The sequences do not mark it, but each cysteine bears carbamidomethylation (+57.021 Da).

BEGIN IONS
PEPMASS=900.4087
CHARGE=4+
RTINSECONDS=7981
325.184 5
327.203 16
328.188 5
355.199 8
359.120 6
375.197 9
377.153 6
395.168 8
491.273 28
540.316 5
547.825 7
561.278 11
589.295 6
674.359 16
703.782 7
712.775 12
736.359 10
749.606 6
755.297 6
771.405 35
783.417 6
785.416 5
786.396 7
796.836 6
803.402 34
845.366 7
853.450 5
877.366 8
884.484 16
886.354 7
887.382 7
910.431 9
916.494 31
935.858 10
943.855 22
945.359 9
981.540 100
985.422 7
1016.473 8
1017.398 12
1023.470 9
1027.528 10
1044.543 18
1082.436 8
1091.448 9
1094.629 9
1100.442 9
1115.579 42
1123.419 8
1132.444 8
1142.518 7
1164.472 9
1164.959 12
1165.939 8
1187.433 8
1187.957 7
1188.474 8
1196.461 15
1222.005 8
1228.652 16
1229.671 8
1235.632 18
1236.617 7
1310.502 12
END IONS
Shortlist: {"EAGHGM(+15.99)GPCM(+15.99)LHNPSYDFNDELLPIGSSFFVK": "good"}
Modifications: oxidation on M6 and oxidation on M10 | Chemical formula: C159H232N40O50S3 | Theoretical neutral mass: 3597.6003 Da | Precursor error: +1.5 ppm | Share of listed intensity explained: 44% | Cleavages seen: 13 of 31 | Taxon: Cupriavidus metallidurans | Precursor neutral mass: 3597.606 Da
Peak labels:
355.199  int PIGS
359.120  int NDE
377.153  b8^2+
395.168  b4
491.273  y9^2+
540.316  y4
547.825  y10^2+
589.295  int PIGSSF
703.782  b13-H2O^2+
712.775  b13^2+
771.405  y7
783.417  y14^2+
884.484  y8
886.354  b16^2+
943.855  b17^2+
981.540  y9
1017.398  b18^2+
1094.629  y10
1123.419  b20-NH3^2+
1187.433  b21-H2O^2+
1187.957  b21-NH3^2+
1196.461  b21^2+
1310.502  b12

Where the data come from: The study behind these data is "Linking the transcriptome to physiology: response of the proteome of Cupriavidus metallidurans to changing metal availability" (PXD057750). The material is from Cupriavidus metallidurans CH34. Recorded for this sample: medium: Tris-buffered mineral salt medium with sodium gluconate. Proteolysis was carried out with trypsin. The mass spectrometer used was Orbitrap Exploris 480, with HCD as the fragmentation method.